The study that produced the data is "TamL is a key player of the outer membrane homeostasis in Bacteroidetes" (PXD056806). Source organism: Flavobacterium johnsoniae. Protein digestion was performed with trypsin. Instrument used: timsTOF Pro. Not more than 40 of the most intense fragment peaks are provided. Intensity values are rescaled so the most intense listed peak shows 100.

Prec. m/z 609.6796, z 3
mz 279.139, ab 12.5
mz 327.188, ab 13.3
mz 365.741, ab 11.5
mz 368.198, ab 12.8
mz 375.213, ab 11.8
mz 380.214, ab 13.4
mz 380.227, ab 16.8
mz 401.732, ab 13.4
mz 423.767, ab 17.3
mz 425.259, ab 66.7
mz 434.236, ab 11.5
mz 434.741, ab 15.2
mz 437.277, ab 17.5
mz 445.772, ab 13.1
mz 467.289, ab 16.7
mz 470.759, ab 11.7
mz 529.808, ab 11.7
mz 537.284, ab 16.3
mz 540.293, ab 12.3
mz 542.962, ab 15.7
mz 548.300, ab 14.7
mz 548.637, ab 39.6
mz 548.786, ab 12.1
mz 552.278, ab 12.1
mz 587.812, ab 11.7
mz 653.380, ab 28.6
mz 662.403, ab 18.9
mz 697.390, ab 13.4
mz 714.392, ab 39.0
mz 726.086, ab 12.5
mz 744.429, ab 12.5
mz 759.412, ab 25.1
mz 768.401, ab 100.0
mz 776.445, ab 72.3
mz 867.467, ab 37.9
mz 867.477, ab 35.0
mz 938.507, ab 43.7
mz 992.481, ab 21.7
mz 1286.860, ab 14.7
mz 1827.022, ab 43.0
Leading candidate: AIHILNNLAVDLDHLR [very high, 99%]
Molecular formula: C81H135N25O23
Calculated mass: 1826.0163 Da
Precursor error: +0.4 ppm
Share of listed intensity explained: 53%
Bond coverage: 8 of 15
Measured neutral mass: 1826.017 Da
Stretches of unproven order: A1-N6, H14-R16
Marked peaks:
- 327.188: y_5^2+
- 380.214: b_7-17^2+
- 425.259: y_3
- 434.236: y_7^2+
- 540.293: y_4
- 653.380: y_5
- 662.403: b_6
- 744.429: y_13-18^2+
- 759.412: b_7-17
- 768.401: y_6
- 776.445: b_7
- 867.467: y_7
- 938.507: y_8
- 1827.022: precursor